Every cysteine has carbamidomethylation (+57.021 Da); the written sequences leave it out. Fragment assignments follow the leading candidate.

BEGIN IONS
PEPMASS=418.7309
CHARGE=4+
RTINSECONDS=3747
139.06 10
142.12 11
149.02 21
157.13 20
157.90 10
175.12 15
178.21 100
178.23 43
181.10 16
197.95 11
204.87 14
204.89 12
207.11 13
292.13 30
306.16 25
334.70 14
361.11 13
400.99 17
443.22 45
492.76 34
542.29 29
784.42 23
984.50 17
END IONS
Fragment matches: 157.13: a2 | 175.12: y1 | 306.16: y2 | 443.22: y3 | 492.76: y7++ | 542.29: y4 | 784.42: y5 | 984.50: y7
Best match: LAYQVLAEK[GG]VHMR
Posterior probability: 99%
Error: +1.1 ppm
Matched intensity: 38%
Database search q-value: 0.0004
From protein: Condensin complex subunit 3 (NCAPG, Q9BPX3)
Residues whose order the peaks leave open: L1-L6, A7-E8

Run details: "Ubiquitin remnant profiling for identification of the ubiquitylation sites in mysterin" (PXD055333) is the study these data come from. Species of origin: Homo sapiens. The sample: strain: HEK293T; material: cells; genotype: mysterin RING finger and RZ finger mutant (H4014N/H4509A) overexpression; extract: K-ε-GG ubiquitin remnant peptide enrichment. Proteins were cut into peptides with trypsin. Spectra were acquired by HCD fragmentation; the instrument was Orbitrap Fusion Lumos.